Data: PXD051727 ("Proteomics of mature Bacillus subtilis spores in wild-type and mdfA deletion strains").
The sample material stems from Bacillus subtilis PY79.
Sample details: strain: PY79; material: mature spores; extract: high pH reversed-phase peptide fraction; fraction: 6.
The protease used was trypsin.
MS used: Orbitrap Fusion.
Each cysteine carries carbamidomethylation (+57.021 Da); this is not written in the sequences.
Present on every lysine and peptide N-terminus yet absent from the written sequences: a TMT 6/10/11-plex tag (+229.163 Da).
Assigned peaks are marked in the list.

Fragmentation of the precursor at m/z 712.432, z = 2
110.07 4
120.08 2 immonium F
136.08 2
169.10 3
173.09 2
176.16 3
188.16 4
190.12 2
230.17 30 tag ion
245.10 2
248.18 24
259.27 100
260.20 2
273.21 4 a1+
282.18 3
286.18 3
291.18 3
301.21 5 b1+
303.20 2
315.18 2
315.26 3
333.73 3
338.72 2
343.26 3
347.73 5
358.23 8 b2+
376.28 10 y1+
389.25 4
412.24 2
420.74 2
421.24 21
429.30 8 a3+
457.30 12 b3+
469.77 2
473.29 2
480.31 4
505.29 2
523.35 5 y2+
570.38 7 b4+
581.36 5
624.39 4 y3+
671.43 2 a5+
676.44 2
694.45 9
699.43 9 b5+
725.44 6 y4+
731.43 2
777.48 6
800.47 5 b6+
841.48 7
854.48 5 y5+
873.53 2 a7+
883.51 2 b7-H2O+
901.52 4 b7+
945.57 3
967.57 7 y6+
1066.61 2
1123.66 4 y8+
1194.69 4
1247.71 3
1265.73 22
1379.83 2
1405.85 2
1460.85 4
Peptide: AGVLETTFK
Est. probability: 99%
Modified residues: only the fixed ones | Calculated mass: 1422.8488 Da | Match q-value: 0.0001 | Measured neutral mass: 1422.849 Da | Residues whose order the peaks leave open: none